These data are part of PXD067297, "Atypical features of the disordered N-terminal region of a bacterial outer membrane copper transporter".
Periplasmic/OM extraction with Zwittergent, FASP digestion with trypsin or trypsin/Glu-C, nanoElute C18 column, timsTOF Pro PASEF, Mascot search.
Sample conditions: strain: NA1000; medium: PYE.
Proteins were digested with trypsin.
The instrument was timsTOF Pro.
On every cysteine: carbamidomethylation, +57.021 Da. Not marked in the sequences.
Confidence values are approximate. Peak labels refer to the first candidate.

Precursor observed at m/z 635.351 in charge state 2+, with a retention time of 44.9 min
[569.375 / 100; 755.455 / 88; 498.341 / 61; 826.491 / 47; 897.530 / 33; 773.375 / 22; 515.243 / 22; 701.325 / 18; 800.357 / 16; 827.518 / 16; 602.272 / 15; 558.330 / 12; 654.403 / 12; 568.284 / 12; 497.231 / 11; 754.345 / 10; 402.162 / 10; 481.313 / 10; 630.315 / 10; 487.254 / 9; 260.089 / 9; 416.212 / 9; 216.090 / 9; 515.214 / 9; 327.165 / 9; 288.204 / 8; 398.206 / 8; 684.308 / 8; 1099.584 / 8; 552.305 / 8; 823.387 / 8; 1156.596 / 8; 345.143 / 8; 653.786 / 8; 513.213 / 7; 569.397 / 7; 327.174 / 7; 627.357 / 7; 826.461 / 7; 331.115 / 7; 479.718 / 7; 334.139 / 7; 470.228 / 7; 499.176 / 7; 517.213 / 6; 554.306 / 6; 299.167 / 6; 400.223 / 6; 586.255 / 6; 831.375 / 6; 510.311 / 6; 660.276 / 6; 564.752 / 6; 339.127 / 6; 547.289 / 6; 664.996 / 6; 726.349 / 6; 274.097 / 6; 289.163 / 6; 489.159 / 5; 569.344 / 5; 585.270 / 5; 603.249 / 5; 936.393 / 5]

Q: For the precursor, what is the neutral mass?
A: 1268.687 Da = 2 × (m/z − 1.00728).

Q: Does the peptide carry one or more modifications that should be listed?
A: The answer is no.

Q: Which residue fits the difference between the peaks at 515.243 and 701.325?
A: Delta = 186.082; match: tryptophan (W) (residue mass 186.079).

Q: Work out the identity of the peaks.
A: 288.20 -> y2 +LR | 498.34 -> y4 +PL | 569.38 -> y5 +A | 755.46 -> y6 +W | 826.49 -> y7 +A | 897.53 -> y8 +A | 1099.58 -> y10 +SD | 1156.60 -> y11 +G | 515.24 -> b6 | 701.33 -> b7 +W | 481.31 -> y4-NH3 | 497.23 -> b6-H2O | 754.35 -> b8-H2O | 487.25 -> a6 | 260.09 -> int. GSD | 345.14 -> int. SDAA

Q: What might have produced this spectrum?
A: LGSDAAWAPLLR
Confidence in the match: confident, 99%